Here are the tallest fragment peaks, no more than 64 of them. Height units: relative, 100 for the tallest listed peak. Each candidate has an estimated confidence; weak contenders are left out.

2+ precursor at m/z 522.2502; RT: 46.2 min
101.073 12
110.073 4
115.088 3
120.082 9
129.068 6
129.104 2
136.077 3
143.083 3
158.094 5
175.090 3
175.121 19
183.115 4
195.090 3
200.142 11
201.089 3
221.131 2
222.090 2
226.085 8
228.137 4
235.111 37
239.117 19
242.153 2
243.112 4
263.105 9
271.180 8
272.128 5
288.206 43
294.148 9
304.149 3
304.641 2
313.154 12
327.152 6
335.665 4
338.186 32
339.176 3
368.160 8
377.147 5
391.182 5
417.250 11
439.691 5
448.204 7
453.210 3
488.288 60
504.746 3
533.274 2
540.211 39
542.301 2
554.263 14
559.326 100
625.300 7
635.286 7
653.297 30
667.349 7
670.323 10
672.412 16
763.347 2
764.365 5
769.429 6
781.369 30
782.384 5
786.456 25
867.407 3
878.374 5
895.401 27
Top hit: DFNITDYR
Reliability: confident
Modifications: none | Molecular formula: C46H66N12O16 | Monoisotopic mass: 1042.4720 Da | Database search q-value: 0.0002 | Stretches of unproven order: D1-F2
Fragment ions:
175.121	y1
338.186	y2
453.210	y3
554.263	y4
667.349	y5
263.105	b2
377.147	b3
158.094	y1-NH3
764.365	y6-NH3
235.111	a2
120.082	imm F
136.077	imm Y
Probably co-isolated: THEGDLQNLAAEIR (3+, m/z 522.94): b2 239.117, y2 288.206, b3 368.160, y3 417.250, y4 488.288, b5 540.211, y5 559.326, b6 653.297, y6 672.412, y7 786.456, b8 895.401

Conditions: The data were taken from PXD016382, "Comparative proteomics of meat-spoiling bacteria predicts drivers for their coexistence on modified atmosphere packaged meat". The enzyme used for digestion was trypsin. These are HCD spectra acquired on Q Exactive HF-X.